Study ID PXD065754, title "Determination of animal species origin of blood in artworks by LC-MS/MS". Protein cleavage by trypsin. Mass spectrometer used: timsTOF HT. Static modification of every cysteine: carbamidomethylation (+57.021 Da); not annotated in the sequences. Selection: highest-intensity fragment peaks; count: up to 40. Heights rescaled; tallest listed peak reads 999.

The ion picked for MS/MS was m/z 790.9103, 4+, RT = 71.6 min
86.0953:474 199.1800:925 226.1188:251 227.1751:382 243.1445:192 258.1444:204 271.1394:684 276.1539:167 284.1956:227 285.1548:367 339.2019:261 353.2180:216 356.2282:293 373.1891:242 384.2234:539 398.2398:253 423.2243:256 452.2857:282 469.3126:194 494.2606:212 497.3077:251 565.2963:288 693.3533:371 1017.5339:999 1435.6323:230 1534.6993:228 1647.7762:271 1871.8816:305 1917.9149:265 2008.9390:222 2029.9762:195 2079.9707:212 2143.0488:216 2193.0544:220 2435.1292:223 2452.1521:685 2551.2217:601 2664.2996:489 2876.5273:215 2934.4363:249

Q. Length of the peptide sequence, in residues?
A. Number of residues: 28.

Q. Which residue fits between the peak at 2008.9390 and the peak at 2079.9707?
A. Observed 71.0317, residue mass 71.0371, matched to alanine (A).

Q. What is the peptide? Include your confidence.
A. LLGNVLVCVLAHHFGHDFNPQVQAAFQ(+0.98)K
P(correct): 99%
Also possible: none in contention

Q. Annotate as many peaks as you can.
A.
mz,ion
1017.5339,y_9+
199.1800,a_2+
2452.1521,y_21+
271.1394,int(GNV)
2551.2217,y_22+
384.2234,int(LGNV)
2664.2996,y_23+
86.0953,immonium L/I
227.1751,b_2+
693.3533,y_6+
285.1548,int(LGN)
1871.8816,y_16+
565.2963,y_5+
423.2243,y_3+
398.2398,b_4+
497.3077,b_5+
226.1188,int(PQ)
2934.4363,y_26+
373.1891,int(LVC)
284.1956,b_3+
2435.1292,y_21-NH3+
2008.9390,y_17+
2193.0544,y_19+
494.2606,y_4+
2079.9707,y_18+
258.1444,y_2-H2O+
469.3126,a_5+
276.1539,y_2+

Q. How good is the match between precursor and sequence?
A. A theoretical m/z of 790.9092 puts the error at +1.4 ppm.

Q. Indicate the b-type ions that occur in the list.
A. b2, b3, b4 and b5.

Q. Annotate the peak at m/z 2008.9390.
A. m/z 2008.9390 is due to y_17+, that is, the last 17 residues (HHFGHDFNPQVQAAFQK), charge 1+.